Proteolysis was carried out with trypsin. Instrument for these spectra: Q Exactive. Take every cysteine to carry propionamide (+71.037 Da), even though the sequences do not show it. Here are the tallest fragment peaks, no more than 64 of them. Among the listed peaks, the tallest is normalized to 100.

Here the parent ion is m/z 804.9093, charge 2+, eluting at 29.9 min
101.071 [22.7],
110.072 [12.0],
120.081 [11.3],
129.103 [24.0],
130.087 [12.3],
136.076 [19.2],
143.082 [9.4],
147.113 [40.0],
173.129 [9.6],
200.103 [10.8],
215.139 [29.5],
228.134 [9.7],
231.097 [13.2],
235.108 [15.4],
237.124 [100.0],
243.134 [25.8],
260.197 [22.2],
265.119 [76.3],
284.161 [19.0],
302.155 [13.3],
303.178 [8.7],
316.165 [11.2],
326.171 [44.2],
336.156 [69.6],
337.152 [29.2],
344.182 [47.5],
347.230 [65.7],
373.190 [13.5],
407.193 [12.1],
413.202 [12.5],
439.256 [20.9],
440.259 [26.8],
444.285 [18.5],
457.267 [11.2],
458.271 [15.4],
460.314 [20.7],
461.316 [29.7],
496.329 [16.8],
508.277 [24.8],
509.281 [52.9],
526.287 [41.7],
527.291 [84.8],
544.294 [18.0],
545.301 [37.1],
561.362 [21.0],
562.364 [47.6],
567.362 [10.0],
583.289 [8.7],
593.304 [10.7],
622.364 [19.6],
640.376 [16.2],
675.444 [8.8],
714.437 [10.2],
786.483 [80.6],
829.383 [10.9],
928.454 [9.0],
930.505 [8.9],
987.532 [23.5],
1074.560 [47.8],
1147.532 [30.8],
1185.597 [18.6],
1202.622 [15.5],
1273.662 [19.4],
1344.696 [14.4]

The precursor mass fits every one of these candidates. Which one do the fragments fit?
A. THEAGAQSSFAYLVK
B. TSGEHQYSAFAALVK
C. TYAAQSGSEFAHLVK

Answer: C
Count of matched b and y ions: 1 for A, 1 for B and 13 for C.

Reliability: near certain, 98%
Peak identities:
- y1+, 147.11
- y4+, 496.33
- y5+, 567.36
- y6+, 714.44
- y8+, 930.51
- y9+, 987.53
- y10+, 1074.56
- y11+, 1202.62
- y12+, 1273.66
- y13+, 1344.70
- b2+, 265.12
- b3+, 336.16
- b4+, 407.19
- y1-H2O+, 129.10
- y1-NH3+, 130.09
- y11-NH3+, 1185.60
- y11-NH3++, 593.30
- a2+, 237.12
- imm Q, 101.07
- imm H, 110.07
- imm F, 120.08
- imm Y, 136.08